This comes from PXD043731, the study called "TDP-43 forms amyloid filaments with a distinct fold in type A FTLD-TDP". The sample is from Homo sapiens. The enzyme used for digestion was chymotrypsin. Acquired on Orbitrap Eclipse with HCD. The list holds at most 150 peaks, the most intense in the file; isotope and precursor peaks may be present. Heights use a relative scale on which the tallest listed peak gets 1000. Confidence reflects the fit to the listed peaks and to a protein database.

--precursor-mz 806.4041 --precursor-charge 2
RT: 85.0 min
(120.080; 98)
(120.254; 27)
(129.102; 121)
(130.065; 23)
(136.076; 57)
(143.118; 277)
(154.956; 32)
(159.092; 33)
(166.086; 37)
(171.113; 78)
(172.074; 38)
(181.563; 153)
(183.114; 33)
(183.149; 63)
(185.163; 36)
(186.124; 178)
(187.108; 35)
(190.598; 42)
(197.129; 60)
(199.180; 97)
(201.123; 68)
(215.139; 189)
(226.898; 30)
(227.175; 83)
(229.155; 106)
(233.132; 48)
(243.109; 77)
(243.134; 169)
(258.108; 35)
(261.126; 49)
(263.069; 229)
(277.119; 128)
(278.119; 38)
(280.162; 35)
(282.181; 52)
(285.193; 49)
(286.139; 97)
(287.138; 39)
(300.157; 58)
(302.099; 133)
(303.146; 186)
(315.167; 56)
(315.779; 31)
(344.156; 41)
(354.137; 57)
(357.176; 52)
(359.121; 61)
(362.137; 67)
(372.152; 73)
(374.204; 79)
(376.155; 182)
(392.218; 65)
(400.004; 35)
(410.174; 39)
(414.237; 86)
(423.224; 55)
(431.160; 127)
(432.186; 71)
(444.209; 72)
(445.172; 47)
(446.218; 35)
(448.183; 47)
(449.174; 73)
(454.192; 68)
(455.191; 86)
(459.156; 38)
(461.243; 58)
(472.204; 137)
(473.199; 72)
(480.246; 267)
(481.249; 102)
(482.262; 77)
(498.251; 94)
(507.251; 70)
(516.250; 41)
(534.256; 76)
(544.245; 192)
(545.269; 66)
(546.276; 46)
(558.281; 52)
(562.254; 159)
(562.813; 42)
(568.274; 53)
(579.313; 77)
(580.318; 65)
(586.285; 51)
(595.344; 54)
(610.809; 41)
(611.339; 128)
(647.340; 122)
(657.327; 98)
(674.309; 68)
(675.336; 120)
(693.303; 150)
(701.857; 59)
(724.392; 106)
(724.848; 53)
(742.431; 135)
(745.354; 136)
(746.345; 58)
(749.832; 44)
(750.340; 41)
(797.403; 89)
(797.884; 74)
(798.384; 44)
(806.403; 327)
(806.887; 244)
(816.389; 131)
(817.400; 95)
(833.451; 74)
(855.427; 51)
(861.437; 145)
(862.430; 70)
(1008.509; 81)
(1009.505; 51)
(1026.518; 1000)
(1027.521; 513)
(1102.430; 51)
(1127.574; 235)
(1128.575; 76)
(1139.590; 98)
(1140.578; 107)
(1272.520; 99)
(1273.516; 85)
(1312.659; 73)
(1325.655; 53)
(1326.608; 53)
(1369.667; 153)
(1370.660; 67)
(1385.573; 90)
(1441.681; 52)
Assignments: 166.09 [y1]; 303.15 [y2]; 432.19 [y3]; 545.27 [y4]; 674.31 [y5]; 745.35 [y6]; 816.39 [y7]; 1026.52 [y9]; 1127.57 [y10]; 1312.66 [y12]; 1369.67 [y13]; 243.13 [b2]; 300.16 [b3]; 357.18 [b4]; 586.29 [b6]; 1008.51 [y9-H2O]; 568.27 [b6-H2O]; 215.14 [a2]; 797.40 [precursor-H2O++]; 797.88 [precursor-NH3++]; 806.40 [precursor++]; 243.11 [internal GGQ]; 282.18 [internal PIA]; 344.16 [internal GGQT]; 372.15 [internal EGGQ]; 482.26 [internal PIAAE]; 595.34 [internal PIAAEI]; 120.08 [Imm-F]; 546.28 [y4 isotope]; 798.38 [precursor-NH3++ isotope]; 1009.51 [y9-H2O isotope]; 1027.52 [y9 isotope]; 1128.58 [y10 isotope]; 1370.66 [y13 isotope]
Candidates: {"LEGGQTPIAAEIEHF": "confident"}
PTMs: none
Elemental formula: C72H110N18O24
Monoisotopic mass: 1610.7940 Da
Error: -0.2 ppm
Intensity explained: 36%
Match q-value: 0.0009